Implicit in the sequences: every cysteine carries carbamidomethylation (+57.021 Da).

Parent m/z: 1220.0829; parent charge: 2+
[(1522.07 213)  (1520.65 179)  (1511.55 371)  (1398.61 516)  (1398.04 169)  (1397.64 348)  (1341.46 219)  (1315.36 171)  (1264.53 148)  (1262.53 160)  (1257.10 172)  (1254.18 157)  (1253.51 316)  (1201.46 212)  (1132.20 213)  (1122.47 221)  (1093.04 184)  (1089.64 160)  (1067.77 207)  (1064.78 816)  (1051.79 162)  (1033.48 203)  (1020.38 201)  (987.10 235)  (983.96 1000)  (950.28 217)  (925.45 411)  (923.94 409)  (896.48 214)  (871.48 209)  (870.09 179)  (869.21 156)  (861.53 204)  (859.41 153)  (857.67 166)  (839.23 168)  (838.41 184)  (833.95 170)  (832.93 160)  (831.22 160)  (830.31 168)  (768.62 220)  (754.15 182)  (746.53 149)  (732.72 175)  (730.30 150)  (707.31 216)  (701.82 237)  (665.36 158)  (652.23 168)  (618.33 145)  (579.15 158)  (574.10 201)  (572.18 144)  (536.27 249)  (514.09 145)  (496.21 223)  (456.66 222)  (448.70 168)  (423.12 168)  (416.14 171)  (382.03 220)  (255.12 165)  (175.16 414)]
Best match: TQEQLNNTIGSLNTSGAMAAFDR, probability 90%
Monoisotopic mass: 2438.1496 Da
Error: +0.7 ppm
Matched intensity: 15%
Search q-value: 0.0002
Organism: Trichodesmium erythraeum
Precursor neutral mass: 2438.151 Da
Residues whose order the peaks leave open: T1-I9, G10-S11, L12-T14, G16-M18, A19-D22
Fragment assignments: y1 (175.16); a5 (572.18); y5 (579.15); y8 (838.41); y9 (925.45); y11-H2O (1122.47); y12 (1253.51); y14 (1397.64)

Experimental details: Species of origin: Trichodesmium erythraeum IMS101. Sample conditions: strain: IMS101. Proteolysis was carried out with trypsin. The instrument used was Orbitrap Fusion. Fragments were measured at unit resolution, so match them within 0.5 m/z.